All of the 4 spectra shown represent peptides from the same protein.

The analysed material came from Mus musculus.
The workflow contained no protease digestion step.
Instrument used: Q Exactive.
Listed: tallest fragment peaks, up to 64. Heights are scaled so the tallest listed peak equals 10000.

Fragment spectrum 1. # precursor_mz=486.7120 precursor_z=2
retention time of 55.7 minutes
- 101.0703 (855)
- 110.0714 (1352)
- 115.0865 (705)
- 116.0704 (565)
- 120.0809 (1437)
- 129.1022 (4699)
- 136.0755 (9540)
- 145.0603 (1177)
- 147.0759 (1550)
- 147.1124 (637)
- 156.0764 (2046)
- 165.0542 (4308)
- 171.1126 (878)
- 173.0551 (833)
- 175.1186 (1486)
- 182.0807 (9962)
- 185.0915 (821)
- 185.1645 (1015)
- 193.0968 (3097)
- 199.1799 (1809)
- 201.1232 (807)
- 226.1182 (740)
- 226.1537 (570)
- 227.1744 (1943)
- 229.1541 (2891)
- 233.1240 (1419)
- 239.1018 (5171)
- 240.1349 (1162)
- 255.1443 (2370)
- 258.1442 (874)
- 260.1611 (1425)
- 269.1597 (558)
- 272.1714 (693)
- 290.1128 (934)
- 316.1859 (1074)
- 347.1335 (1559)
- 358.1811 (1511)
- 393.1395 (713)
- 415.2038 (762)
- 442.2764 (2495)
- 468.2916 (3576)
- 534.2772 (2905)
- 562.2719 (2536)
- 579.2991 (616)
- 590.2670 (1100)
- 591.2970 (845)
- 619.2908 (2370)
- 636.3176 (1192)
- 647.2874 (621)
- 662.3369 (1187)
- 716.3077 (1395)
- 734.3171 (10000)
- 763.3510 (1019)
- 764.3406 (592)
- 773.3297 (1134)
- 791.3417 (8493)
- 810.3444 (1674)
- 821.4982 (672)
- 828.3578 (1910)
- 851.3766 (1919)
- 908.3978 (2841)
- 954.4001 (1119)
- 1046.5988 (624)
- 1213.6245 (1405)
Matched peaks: 182.0807: y1; 239.1018: y2; 828.3578: y8; 145.0603: b2; 358.1811: b4; 415.2038: b5; 562.2719: b6; 619.2908: b7; 734.3171: b8; 791.3417: b9; 393.1395: y4-H2O; 810.3444: y8-H2O; 716.3077: b8-H2O; 773.3297: b9-H2O; 534.2772: a6; 591.2970: a7; 763.3510: a9; 173.0551: int. GD; 120.0809: imm F; 136.0755: imm Y
Best candidate: GSGRGFGDGY (prob. 99%)

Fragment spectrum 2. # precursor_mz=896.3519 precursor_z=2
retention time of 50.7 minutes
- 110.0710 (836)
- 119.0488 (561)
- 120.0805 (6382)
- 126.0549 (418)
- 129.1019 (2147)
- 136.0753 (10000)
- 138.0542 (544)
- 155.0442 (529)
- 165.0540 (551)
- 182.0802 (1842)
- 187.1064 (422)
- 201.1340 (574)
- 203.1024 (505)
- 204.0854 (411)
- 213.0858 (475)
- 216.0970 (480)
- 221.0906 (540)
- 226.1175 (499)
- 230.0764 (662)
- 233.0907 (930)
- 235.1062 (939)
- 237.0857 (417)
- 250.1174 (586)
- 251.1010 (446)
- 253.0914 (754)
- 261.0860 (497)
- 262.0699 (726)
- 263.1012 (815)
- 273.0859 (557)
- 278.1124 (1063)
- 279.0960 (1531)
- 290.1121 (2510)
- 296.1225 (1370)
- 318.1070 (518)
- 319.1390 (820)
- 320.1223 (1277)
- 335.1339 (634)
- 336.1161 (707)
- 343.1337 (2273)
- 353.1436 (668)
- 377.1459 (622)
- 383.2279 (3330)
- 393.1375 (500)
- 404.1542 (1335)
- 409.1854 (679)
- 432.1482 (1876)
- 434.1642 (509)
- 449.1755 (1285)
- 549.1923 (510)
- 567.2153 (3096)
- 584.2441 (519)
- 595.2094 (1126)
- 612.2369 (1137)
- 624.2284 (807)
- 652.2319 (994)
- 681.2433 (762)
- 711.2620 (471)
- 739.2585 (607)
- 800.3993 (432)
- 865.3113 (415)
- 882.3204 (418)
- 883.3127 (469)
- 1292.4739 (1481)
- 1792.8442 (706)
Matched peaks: 182.0802: y1; 296.1225: y2; 353.1436: y3; 221.0906: b2; 278.1124: b3; 335.1339: b4; 449.1755: b5; 612.2369: b6; 1292.4739: b13; 279.0960: y2-NH3; 336.1161: y3-NH3; 432.1482: b5-NH3; 595.2094: b6-NH3; 652.2319: b7-NH3; 739.2585: b8-NH3; 883.3127: b10-NH3; 250.1174: a3; 584.2441: a6; 230.0764: int. ND; 233.0907: int. SY-H2O; 235.1062: int. DF-CO; 251.1010: int. SY; 263.1012: int. DF; 319.1390: int. FGN; 320.1223: int. DFG; 377.1459: int. NDF; 393.1375: int. YND; 434.1642: int. NDFG; 120.0805: imm F; 136.0753: imm Y
Best candidate: YGGGNYGSGSYNDFGNY (prob. 99%)

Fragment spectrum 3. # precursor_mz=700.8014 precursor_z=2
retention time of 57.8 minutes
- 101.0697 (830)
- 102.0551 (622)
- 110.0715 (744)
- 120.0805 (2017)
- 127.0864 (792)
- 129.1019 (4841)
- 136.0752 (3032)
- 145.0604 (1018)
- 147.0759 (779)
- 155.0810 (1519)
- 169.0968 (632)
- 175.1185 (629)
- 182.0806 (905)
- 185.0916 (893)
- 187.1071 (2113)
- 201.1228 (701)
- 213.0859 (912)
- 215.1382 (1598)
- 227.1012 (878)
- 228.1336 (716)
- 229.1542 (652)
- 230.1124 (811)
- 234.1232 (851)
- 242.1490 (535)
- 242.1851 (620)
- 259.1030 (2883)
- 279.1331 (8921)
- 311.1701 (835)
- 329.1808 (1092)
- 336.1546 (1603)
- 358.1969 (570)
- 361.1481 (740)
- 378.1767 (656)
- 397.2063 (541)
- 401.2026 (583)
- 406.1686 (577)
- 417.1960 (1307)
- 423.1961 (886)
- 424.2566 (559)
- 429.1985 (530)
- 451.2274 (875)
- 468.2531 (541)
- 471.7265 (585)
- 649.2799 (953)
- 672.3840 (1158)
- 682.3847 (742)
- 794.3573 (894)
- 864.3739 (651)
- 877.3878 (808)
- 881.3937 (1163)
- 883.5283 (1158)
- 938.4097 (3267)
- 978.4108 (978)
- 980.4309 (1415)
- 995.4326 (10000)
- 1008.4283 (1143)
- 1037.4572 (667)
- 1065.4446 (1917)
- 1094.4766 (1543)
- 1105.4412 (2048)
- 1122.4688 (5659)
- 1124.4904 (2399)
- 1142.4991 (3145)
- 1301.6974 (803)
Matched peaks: 182.0806: y1; 279.1331: y2; 336.1546: y3; 794.3573: y7; 881.3937: y8; 938.4097: y9; 995.4326: y10; 1142.4991: y11; 145.0604: b2; 259.1030: b3; 406.1686: b4; 877.3878: b9; 1008.4283: b10; 1065.4446: b11; 1122.4688: b12; 978.4108: y10-NH3; 1124.4904: y11-H2O; 1105.4412: b12-NH3; 378.1767: a4; 980.4309: a10; 1037.4572: a11; 1094.4766: a12; 127.0864: int. GP-CO; 155.0810: int. GP; 120.0805: imm F; 136.0752: imm Y
Best candidate: SGNFGGSRNMGGPY (prob. 99%)

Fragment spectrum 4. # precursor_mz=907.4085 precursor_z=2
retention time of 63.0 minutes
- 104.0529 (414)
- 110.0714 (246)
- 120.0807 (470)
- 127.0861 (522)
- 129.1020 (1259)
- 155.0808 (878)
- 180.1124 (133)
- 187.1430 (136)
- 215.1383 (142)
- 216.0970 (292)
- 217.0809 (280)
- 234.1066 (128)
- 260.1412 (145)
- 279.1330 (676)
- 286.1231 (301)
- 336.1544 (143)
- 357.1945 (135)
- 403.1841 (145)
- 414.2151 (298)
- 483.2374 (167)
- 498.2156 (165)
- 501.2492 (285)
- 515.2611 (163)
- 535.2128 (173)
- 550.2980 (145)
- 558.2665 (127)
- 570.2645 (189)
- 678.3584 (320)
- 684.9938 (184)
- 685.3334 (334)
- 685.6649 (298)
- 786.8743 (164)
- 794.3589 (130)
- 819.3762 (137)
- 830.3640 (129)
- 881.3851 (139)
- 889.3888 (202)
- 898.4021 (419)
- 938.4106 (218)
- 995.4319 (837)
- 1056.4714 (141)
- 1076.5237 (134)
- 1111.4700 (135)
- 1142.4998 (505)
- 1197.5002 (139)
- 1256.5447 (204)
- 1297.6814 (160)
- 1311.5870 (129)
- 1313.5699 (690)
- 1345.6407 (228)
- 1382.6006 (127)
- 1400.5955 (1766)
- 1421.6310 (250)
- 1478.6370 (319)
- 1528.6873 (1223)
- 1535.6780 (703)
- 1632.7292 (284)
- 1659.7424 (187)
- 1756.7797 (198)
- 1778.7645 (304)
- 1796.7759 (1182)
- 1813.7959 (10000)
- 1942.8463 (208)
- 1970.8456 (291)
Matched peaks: 279.1330: y2; 336.1544: y3; 794.3589: y7; 881.3851: y8; 938.4106: y9; 995.4319: y10; 498.2156: y10²⁺; 1142.4998: y11; 1256.5447: y12; 1313.5699: y13; 1400.5955: y14; 1528.6873: y15; 1659.7424: y16; 830.3640: y16²⁺; 1756.7797: y17; 155.0808: b2; 286.1231: b3; 414.2151: b4; 501.2492: b5; 558.2665: b6; 819.3762: b8; 1421.6310: b14; 1535.6780: b16; 1632.7292: b17; 483.2374: b5-H2O; 127.0861: a2; 898.4021: precursor-H2O²⁺; 1813.7959: precursor; 260.1412: int. MK; 357.1945: int. PMK; 104.0529: imm M; 120.0807: imm F
Best candidate: GPMKSGNFGGSRNMGGPY (prob. 99%)

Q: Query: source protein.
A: Heterogeneous nuclear ribonucleoproteins A2/B1 (Hnrnpa2b1, O88569).

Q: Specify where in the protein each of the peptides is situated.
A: GSGRGFGDGY (235-244), YGGGNYGSGSYNDFGNY (290-306), GPMKSGNFGGSRNMGGPY (314-331), SGNFGGSRNMGGPY (318-331).

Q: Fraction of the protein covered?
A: 45 of its 353 residues (13%).